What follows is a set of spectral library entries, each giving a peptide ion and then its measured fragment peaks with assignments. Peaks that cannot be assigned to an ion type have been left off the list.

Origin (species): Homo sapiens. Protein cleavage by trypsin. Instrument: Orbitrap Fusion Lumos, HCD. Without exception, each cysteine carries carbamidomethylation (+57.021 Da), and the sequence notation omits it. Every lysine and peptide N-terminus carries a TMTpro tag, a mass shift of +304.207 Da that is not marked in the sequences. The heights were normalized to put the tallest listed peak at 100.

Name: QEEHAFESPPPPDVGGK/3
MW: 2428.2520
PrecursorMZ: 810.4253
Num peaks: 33
110.071 11 imm(H)
407.192 7 PPPD internal
414.712 82 b4^2+
438.759 12 y6^2+
450.231 79 b5^2+
487.286 92 y7^2+
504.245 7 PPPPD internal
508.342 7 y2
523.765 29 b6^2+
535.812 63 y8^2+
562.316 13 b2
565.363 33 y3
584.339 77 y9^2+
588.287 25 b7^2+
622.797 65 b8-H2O^2+
631.802 29 b8^2+
664.432 30 y4
671.324 20 b9-H2O^2+
680.329 26 b9^2+
691.359 41 b3
779.459 11 y5
800.422 8 a4
828.417 34 b4
876.511 55 y6
899.454 34 b5
973.564 100 y7
1046.523 19 b6
1070.616 73 y8
1167.669 24 y9
1175.565 35 b7
1234.602 11 a8
1244.587 35 b8-H2O
1262.598 31 b8
Confidence: confident, 98%